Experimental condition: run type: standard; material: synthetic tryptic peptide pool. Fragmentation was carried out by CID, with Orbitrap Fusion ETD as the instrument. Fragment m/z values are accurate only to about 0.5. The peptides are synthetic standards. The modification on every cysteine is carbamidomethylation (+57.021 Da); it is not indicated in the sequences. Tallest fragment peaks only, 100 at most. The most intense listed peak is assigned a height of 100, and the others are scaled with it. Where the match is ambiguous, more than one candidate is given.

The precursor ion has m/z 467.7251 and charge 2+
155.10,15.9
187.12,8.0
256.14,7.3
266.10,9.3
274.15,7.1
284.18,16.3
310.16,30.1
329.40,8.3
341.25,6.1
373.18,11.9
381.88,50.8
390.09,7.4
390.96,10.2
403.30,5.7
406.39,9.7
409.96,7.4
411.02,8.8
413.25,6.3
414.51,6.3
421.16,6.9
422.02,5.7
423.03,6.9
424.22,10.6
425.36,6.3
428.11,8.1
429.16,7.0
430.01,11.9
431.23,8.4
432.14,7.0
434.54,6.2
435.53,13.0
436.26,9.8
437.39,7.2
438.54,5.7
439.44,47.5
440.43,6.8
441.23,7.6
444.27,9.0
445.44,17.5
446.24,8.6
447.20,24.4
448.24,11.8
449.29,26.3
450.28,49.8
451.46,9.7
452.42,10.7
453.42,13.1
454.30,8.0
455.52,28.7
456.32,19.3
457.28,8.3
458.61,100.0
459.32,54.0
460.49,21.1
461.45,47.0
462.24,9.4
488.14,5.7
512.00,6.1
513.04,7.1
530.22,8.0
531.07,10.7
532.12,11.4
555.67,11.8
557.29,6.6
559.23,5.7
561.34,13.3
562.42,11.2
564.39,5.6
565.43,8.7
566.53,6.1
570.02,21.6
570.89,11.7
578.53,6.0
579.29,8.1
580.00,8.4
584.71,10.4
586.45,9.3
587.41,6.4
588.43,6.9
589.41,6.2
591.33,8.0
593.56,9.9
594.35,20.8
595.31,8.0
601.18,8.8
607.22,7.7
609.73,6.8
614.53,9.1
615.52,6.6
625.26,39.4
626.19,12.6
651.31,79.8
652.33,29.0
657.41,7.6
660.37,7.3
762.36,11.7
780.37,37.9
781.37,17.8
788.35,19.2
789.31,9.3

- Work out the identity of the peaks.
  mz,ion
155.10,b2
256.14,a3
266.10,b3-18
284.18,b3
310.16,y2
341.25,b4
439.44,y7^2
447.20,y3
458.61,precursor-18^2
488.14,b5
594.35,y4
595.31,y4+i
607.22,b6-18
625.26,b6
626.19,b6+i
651.31,y5
652.33,y5+i
762.36,y6-18
780.37,y6
781.37,y6+i
788.35,b7
789.31,b7+i

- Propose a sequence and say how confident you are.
    GPEGFHYK: 99%

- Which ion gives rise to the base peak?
  The ion at m/z 458.61 is precursor-18^2, corresponding to the whole peptide after loss of water.

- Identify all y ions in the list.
  y2, y3, y4, y5, y6 and y7.

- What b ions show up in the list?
  b2, b3, b4, b5, b6 and b7.